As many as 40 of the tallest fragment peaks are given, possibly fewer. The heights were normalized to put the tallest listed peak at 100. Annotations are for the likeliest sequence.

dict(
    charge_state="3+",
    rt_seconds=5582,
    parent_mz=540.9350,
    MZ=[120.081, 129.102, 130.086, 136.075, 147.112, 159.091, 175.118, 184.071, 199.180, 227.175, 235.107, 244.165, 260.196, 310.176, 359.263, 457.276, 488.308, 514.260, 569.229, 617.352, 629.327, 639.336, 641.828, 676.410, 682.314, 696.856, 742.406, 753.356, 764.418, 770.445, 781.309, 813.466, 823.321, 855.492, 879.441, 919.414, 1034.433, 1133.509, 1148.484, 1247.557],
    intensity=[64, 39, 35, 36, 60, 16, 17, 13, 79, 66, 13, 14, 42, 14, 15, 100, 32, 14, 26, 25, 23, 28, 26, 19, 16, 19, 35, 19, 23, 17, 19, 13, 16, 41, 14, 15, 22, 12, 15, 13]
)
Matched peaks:
147.11	y1 +K
260.20	y2 +L
359.26	y3 +V
488.31	y4 +E
617.35	y5 +E
764.42	y6 +F
879.44	y7 +D
639.34	y10++ +ERL
696.86	y11++ +D
129.10	y1-H2O
130.09	y1-NH3
514.26	int. DERL
120.08	imm. F
Candidate: NNDERLDFEEVLK [firm, 99%]
Calculated mass: 1619.7791 Da
Precursor error: +2.5 ppm
Intensity explained: 36%
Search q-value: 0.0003
Stretches of unproven order: E4-L6

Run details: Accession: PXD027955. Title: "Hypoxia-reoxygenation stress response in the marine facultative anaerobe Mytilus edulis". The sample originates from Mytilus edulis. Conditions of this sample: material: digestive gland mitochondria; extract: phosphoprotein enrichment; treatment: hypoxia-reoxygenation (10 min anoxia, 15 min reoxygenation). Digestion protease: trypsin. Tandem mass spectra were obtained on Q Exactive.